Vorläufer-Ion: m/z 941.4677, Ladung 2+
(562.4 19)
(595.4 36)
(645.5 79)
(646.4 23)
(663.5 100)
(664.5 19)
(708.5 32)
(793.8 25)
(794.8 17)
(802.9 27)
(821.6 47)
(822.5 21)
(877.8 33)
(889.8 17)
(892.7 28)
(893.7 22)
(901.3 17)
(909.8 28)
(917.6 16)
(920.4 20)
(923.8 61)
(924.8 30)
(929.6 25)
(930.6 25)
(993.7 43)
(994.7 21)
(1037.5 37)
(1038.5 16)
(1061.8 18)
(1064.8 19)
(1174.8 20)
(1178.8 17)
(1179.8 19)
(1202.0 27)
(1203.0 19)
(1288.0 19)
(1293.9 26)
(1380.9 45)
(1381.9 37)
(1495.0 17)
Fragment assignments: [(595.4, "y5"), (708.5, "y6"), (821.6, "y7"), (892.7, "y8"), (993.7, "y9"), (1064.8, "y10"), (1178.8, "y11"), (1293.9, "y12"), (1380.9, "y13"), (1061.8, "b11"), (1174.8, "b12"), (1288.0, "b13"), (822.5, "y7 M+1"), (994.7, "y9 M+1"), (1381.9, "y13 M+1")]
Possible identities:
  IAGFLSDNATALIDM[Oxidation]GEK - high
PTMs: oxidation on M15
Molecular formula: C81H132N20O29S
Theoretical neutral mass: 1880.9190 Da
Error: +1.0 ppm
Explained intensity: 37%
Bond coverage: 9 of 17
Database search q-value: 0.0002
Source protein: Uncharacterized protein CYP74L1 (CYP74L1, D8RF82)
Taxon: Selaginella moellendorffii
Order not fixed by the main ion series: I1-L5, D14-K18

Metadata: The specimen is from Selaginella moellendorffii. The sample: run type: fraction series; material: green tissue; extract: native protein extract, size exclusion chromatography; fraction: SEC fraction 23. Proteins were proteolysed with trypsin. The data come from Orbitrap Fusion Lumos. MS2 resolution: low (0.5 m/z tolerance).